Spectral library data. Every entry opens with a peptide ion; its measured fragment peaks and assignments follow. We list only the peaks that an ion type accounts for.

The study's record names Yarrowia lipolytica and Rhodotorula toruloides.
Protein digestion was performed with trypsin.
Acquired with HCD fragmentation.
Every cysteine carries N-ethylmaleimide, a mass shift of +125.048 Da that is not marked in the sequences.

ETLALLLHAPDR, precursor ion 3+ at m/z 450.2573
110.071=9 <imm. H>
157.133=15 <int. LA-CO>
175.118=20 <y1>
185.128=18 <int. LA>
199.180=14 <int. LL-CO>
203.102=8 <a2>
209.103=6 <int. HA>
213.087=13 <b2-H2O>
227.175=9 <int. LL>
251.149=6 <int. LH>
298.151=62 <y5²⁺>
298.212=22 <int. LAL>
326.171=18 <b3-H2O>
354.693=40 <y6²⁺>
364.234=7 <int. LLH>
387.198=28 <y3>
397.208=18 <b4-H2O>
411.235=59 <y7²⁺>
411.296=7 <int. LALL>
458.236=57 <y4>
467.777=71 <y8²⁺>
503.296=100 <y9²⁺>
559.838=36 <y10²⁺>
595.294=72 <y5>
610.359=5 <y11²⁺>
708.378=36 <y6>
821.462=19 <y7>
Confidence: 99%

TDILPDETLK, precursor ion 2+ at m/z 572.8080
189.086=7 <a2>
199.179=4 <int. IL-CO>
201.123=2 <int. DI-CO>
217.081=24 <b2>
227.174=3 <int. IL>
229.118=1 <int. DI>
302.171=3 <a3>
312.154=2 <b3-H2O>
330.165=40 <b3>
342.129=2 <int. PDE>
351.687=6 <y6²⁺>
361.245=2 <y3>
408.229=2 <y7²⁺>
415.254=2 <a4>
443.177=4 <int. PDET>
443.250=3 <b4>
490.287=4 <y4>
556.261=3 <int. PDETL>
605.312=2 <y5>
684.353=3 <y6-H2O>
702.366=100 <y6>
797.439=2 <y7-H2O>
815.450=37 <y7>
928.534=18 <y8>
1043.561=4 <y9>
Confidence: 99%

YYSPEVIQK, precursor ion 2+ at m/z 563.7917
129.102=8 <y1-H2O>
136.075=83 <imm. Y>
147.112=9 <y1>
257.160=4 <y2-H2O>
258.144=6 <y2-NH3>
275.171=7 <y2>
299.138=99 <a2>
314.134=5 <int. SPE>
326.170=6 <int. PEV>
327.133=29 <b2>
357.212=14 <y6²⁺>
388.255=11 <y3>
391.723=14 <y7-H2O²⁺>
413.202=9 <int. SPEV>
414.165=9 <b3>
487.323=9 <y4>
616.367=7 <y5>
713.418=48 <y6>
782.433=4 <y7-H2O>
800.449=100 <y7>
963.508=14 <y8>
Confidence: 99%